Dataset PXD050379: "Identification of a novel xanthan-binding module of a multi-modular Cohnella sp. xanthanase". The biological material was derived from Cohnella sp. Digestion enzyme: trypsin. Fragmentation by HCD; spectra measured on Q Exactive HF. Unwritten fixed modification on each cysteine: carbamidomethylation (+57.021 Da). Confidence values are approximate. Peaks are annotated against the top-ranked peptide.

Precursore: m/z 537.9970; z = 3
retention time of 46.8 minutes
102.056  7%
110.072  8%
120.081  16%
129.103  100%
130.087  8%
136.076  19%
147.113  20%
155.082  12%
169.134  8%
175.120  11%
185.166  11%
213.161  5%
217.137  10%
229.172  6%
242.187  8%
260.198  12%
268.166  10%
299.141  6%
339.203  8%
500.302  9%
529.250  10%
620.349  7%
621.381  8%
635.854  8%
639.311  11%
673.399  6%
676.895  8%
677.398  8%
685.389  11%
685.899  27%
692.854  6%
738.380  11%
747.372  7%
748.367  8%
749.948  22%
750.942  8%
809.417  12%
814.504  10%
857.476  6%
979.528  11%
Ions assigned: 147.113 y1; 260.198 y2; 814.504 y7; 621.381 y11²⁺; 685.899 y12²⁺; 749.948 y13²⁺; 500.302 y13³⁺; 242.187 b2; 620.349 b11²⁺; 676.895 b12²⁺; 129.103 y1-H2O; 130.087 y1-NH3; 102.056 E immonium; 677.398 b12²⁺ isotope
Possible sequences:
#1 IKEGEIKDLNVILK | very likely, 95%
Modifications: none
Formula: C73H130N18O22
Calculated mass: 1610.9607 Da
Precursor mass error: +5.2 ppm
Matched intensity: 51%
Cleavages seen: 7 of 13
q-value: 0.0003
Observed mass: 1610.969 Da